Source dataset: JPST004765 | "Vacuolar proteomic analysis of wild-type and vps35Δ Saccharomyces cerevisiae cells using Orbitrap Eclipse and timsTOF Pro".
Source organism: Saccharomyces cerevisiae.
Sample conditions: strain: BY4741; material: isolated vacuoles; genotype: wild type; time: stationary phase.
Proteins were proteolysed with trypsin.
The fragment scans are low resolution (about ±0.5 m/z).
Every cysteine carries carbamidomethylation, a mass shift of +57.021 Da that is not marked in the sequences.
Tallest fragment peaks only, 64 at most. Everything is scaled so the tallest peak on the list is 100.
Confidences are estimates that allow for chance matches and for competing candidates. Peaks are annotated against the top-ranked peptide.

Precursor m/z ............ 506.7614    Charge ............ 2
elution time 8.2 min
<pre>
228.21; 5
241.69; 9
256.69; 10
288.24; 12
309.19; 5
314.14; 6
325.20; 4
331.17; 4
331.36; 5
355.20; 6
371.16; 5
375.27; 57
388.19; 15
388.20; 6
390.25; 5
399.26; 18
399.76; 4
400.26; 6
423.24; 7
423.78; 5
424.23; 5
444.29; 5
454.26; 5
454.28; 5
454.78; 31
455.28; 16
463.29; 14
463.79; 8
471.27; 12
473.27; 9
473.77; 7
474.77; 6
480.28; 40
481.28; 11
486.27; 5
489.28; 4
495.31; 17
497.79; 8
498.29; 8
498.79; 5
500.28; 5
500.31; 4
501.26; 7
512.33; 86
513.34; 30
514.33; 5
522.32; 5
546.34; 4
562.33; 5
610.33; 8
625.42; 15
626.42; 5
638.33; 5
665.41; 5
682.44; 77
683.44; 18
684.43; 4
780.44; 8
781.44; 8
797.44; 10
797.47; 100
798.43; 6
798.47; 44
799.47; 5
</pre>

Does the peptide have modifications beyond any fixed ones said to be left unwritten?
None.

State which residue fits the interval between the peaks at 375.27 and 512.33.
The gap equals 137.06 and corresponds to histidine (H), which has a residue mass of 137.06.

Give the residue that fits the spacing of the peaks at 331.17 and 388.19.
Between the peaks lies a gap of 57.02, matching glycine (G), for which the residue mass is 57.02.

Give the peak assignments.
y7 797.47, y4 512.33, y6 682.44, y3 375.27, y4 isotope 513.34, y6 isotope 683.44, y7++ 399.26, y4-NH3 495.31, y5 625.42, b4 388.19, y8++ 463.29, y2 288.24, y4++ 256.69, a5 473.27, a6 610.33, y7-NH3 780.44, b5 501.26, b3-NH3 314.14, y7 isotope 798.43, b4-NH3 371.16, b6 638.33, y5 isotope 626.42, y6-NH3 665.41, b3 331.17

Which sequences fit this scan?
  SQDGLHSLR	0.99

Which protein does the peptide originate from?
Mannosyl-oligosaccharide glucosidase (CWH41, P53008), residues 79 to 87.

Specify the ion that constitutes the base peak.
The peak at m/z 797.47 belongs to y7, i.e. the last 7 residues (DGLHSLR), charge 1+.